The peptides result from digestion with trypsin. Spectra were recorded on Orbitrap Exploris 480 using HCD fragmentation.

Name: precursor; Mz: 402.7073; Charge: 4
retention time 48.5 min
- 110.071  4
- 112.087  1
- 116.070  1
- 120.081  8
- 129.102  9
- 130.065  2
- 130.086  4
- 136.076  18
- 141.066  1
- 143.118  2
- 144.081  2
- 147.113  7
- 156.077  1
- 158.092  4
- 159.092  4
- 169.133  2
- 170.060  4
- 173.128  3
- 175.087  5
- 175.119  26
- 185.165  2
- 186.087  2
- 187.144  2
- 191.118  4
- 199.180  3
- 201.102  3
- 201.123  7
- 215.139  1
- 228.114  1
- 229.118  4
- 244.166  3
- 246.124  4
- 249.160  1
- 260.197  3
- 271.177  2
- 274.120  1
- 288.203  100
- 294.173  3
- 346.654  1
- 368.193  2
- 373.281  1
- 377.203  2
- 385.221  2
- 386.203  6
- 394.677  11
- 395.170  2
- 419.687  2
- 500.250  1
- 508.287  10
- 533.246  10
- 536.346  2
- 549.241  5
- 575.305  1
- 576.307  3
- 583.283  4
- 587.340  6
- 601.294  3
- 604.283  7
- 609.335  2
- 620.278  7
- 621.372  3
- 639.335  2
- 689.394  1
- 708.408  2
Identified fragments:
  147.113 y1 +K
  260.197 y2 +L
  373.281 y3 +I
  187.144 y3(2+)
  536.346 y4 +Y
  419.687 b7(2+)
  129.102 y1-H2O
  130.086 y1-NH3
  346.654 b6-NH3(2+)
  110.071 Imm-H
  136.076 Imm-Y
Suggested sequence: KHEGEQEAYYILK
Reliability: likely, 70%
Precursor neutral mass: 1606.800 Da